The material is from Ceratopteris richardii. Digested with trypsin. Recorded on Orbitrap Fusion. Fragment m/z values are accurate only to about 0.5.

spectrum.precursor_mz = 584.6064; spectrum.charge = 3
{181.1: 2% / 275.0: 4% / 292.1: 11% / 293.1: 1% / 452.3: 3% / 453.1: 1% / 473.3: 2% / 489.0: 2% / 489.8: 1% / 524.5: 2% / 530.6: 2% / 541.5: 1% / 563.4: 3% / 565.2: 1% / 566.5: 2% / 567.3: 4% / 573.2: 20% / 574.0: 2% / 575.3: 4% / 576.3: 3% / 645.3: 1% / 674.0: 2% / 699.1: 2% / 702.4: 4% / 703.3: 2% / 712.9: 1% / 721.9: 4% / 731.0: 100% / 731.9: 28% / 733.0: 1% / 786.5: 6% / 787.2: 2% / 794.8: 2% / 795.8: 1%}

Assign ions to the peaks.
y10 2+: 566.5
y14 2+: 702.4
y15 2+: 731.0
b2: 292.1
y15-H2O 2+: 721.9
b2-NH3: 275.0

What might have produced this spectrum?
YQGGGASADSM(ox)QSLHVK, probability 0.99

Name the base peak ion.
That's y15 2+ at m/z 731.0, in other words the last 15 residues (GGGASADSMQSLHVK), charge 2+.

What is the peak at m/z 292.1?
m/z 292.1 is identified as b2, representing the first 2 residues (YQ), charge 1+.